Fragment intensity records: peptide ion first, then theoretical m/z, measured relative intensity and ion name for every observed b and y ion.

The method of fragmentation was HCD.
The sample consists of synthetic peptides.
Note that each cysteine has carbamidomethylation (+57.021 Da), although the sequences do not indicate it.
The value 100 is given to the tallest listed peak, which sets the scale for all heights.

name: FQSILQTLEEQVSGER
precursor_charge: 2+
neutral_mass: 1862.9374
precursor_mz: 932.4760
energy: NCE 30
mzs: [175.119, 276.134, 361.183, 363.166, 448.215, 476.250, 547.283, 589.334, 675.342, 804.385, 818.441, 933.427, 1046.511, 1147.559, 1275.618, 1388.702, 1501.786, 1588.818]
intensities: [13.1, 80.6, 15.8, 51.7, 25.2, 17.7, 20.3, 13.2, 19.2, 28.1, 10.6, 100.0, 47.8, 81.2, 68.6, 78.8, 14.4, 38.1]
label: ["y1", "b2", "y3", "b3", "y4", "b4", "y5", "b5", "y6", "y7", "b7", "y8", "y9", "y10", "y11", "y12", "y13", "y14"]

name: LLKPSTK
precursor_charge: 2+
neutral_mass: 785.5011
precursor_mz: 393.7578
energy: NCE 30
mzs: [147.113, 227.175, 248.160, 335.193, 337.216, 432.245, 560.340, 673.424]
intensities: [70.6, 17.5, 10.3, 6.5, 10.0, 100.0, 78.4, 37.0]
label: ["y1", "b2", "y2", "y3", "y6++", "y4", "y5", "y6"]

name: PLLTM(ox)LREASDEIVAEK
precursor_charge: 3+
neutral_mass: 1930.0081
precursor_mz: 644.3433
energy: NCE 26
mzs: [147.113, 211.144, 276.155, 324.228, 347.193, 421.252, 446.261, 521.292, 559.345, 572.311, 623.817, 680.359, 686.842, 688.388, 743.385, 753.877, 792.919, 804.401, 828.437, 860.943, 890.447, 917.485]
intensities: [5.8, 25.8, 1.4, 6.2, 5.1, 1.0, 1.5, 1.1, 1.1, 0.9, 0.9, 4.5, 10.1, 3.7, 5.2, 5.6, 3.8, 30.3, 1.3, 100.0, 1.3, 34.5]
label: ["y1", "b2", "y2", "b3", "y3", "b7++", "y4", "b9++", "y5", "b5", "y11++", "y12++", "b12++", "y6", "b13++", "y13++", "b14++", "y14++", "b15++", "y15++", "y8", "y16++"]

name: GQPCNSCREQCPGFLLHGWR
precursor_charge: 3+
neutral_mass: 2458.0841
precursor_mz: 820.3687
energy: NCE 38
mzs: [175.119, 186.087, 278.143, 283.140, 418.220, 555.279, 668.363, 781.447, 928.515, 985.537, 1008.968, 1082.589, 1088.983, 1137.509, 1242.620]
intensities: [85.4, 43.4, 16.1, 11.4, 46.0, 54.9, 33.0, 30.4, 26.8, 13.8, 40.2, 88.5, 44.3, 100.0, 12.1]
label: ["y1", "b2", "y4++", "b3", "y3", "y4", "y5", "y6", "y7", "y8", "y16++", "y9", "y17++", "y18++", "y10"]

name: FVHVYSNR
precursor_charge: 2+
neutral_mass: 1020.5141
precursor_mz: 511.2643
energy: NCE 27
mzs: [175.119, 247.144, 289.162, 376.194, 384.203, 388.196, 437.730, 483.271, 539.257, 638.326, 646.335, 775.385]
intensities: [7.0, 3.8, 1.7, 5.6, 23.1, 100.0, 8.0, 7.4, 26.1, 25.4, 1.4, 18.1]
label: ["y1", "b2", "y2", "y3", "b3", "y6++", "y7++", "b4", "y4", "y5", "b5", "y6"]

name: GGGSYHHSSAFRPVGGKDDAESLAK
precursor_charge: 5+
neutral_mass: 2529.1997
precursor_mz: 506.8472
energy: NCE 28
mzs: [115.050, 147.113, 172.072, 218.150, 348.646, 418.266, 547.309, 554.293, 583.304, 599.952, 612.315, 618.346, 658.001, 720.842, 733.373, 733.998, 848.400]
intensities: [100.0, 60.4, 19.7, 34.4, 11.2, 33.3, 37.7, 33.2, 56.4, 22.6, 75.8, 44.6, 70.3, 16.0, 21.0, 16.9, 23.6]
label: ["b2", "y1", "b3", "y2", "b7++", "y4", "y5", "y16+++", "y17+++", "b18+++", "y18+++", "y6", "y19+++", "b14++", "y7", "b22+++", "y8"]

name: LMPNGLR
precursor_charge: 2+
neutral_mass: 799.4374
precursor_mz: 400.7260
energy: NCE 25
mzs: [175.119, 245.132, 278.664, 288.203, 344.184, 345.224, 459.267, 556.320, 687.361]
intensities: [1.4, 9.8, 63.1, 0.2, 3.1, 2.7, 6.5, 100.0, 2.1]
label: ["y1", "b2", "y5++", "y2", "y6++", "y3", "y4", "y5", "y6"]

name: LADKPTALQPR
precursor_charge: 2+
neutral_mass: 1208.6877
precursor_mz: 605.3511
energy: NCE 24
mzs: [185.128, 272.172, 300.155, 391.730, 428.250, 455.777, 513.291, 548.809, 685.399, 697.388, 782.452, 810.472, 938.531, 1025.574]
intensities: [5.2, 2.8, 11.8, 3.5, 18.6, 19.8, 18.9, 12.3, 5.3, 2.2, 100.0, 2.3, 4.4, 5.1]
label: ["b2", "y2", "b3", "y7++", "b4", "y8++", "y9++", "y10++", "y6", "b7", "y7", "b8", "b9", "y9"]

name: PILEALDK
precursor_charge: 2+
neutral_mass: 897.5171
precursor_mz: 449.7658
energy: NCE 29
mzs: [147.113, 211.144, 262.140, 324.228, 375.224, 453.271, 524.308, 575.304, 688.388, 801.472]
intensities: [100.0, 36.0, 7.8, 4.4, 4.1, 5.0, 3.0, 9.8, 65.8, 21.1]
label: ["y1", "b2", "y2", "b3", "y3", "b4", "b5", "y5", "y6", "y7"]

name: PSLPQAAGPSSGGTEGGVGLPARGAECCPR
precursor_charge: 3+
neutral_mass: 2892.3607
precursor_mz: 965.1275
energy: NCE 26
mzs: [185.092, 272.172, 298.176, 395.229, 523.287, 587.266, 592.233, 594.325, 665.362, 672.319, 722.383, 750.364, 778.875, 843.396, 849.334, 893.920, 906.468, 922.431, 950.941, 993.500, 994.457, 1037.973, 1086.500, 1115.010, 1150.529, 1186.047, 1250.077, 1298.603, 1337.633, 1398.661]
intensities: [20.8, 2.1, 25.8, 5.4, 12.4, 13.9, 5.5, 19.4, 33.1, 5.0, 12.6, 1.4, 11.2, 2.5, 1.9, 1.3, 2.1, 4.6, 13.5, 2.1, 12.8, 3.6, 50.1, 100.0, 58.8, 36.2, 7.6, 59.4, 1.0, 3.4]
label: ["b2", "y2", "b3", "b4", "b5", "y10++", "y4", "b6", "b7", "y12++", "b8", "y14++", "y15++", "y16++", "y7", "y17++", "b10", "y18++", "y19++", "b11", "y20++", "y21++", "y22++", "y23++", "y24++", "y25++", "y26++", "y27++", "b15", "y29++"]

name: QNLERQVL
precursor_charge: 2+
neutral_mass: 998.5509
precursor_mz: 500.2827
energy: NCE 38
mzs: [132.102, 231.170, 243.109, 321.172, 356.193, 359.229, 385.201, 434.735, 515.330, 641.337, 644.373, 757.457, 769.395, 868.464, 871.500]
intensities: [47.5, 7.2, 18.5, 2.3, 3.6, 1.7, 10.6, 24.0, 51.6, 64.0, 87.0, 100.0, 11.1, 4.8, 46.4]
label: ["y1", "y2", "b2", "b5++", "b3", "y3", "b6++", "b7++", "y4", "b5", "y5", "y6", "b6", "b7", "y7"]

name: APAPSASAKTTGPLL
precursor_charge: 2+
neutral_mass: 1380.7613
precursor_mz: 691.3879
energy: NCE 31
mzs: [132.102, 169.097, 240.134, 245.186, 337.187, 342.239, 399.260, 424.219, 495.256, 500.308, 569.299, 571.824, 582.288, 601.356, 607.343, 625.841, 653.325, 655.869, 729.451, 781.420, 800.488, 882.468, 887.520, 958.557, 983.516, 1040.537, 1045.589, 1142.642, 1213.679]
intensities: [2.2, 64.8, 43.9, 1.6, 4.1, 10.1, 6.0, 3.8, 4.4, 3.3, 0.6, 100.0, 2.6, 3.6, 13.8, 6.7, 1.5, 14.6, 10.4, 2.0, 10.0, 2.3, 24.0, 19.9, 4.5, 4.6, 25.7, 65.5, 25.0]
label: ["y1", "b2", "b3", "y2", "b4", "y3", "y4", "b5", "b6", "y5", "b13++", "y12++", "b7", "y6", "y13++", "b14++", "b8", "y14++", "y7", "b9", "y8", "b10", "y9", "y10", "b11", "b12", "y11", "y12", "y13"]

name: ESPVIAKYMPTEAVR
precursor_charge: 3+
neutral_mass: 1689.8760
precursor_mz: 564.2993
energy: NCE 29
mzs: [175.119, 217.082, 274.187, 336.687, 345.224, 413.203, 474.267, 547.787, 575.315, 583.305, 639.847, 672.367, 689.382, 737.908, 781.424, 803.408, 888.483, 966.471, 1094.566, 1165.603, 1278.688]
intensities: [10.9, 6.9, 1.0, 39.1, 8.1, 1.5, 16.1, 16.5, 20.7, 27.0, 40.7, 100.0, 18.5, 27.1, 2.9, 25.2, 3.0, 31.3, 4.3, 5.6, 0.9]
label: ["y1", "b2", "y2", "y6++", "y3", "b4", "y4", "y9++", "y5", "y10++", "y11++", "y6", "y12++", "y13++", "y14++", "y7", "b8", "y8", "y9", "y10", "y11"]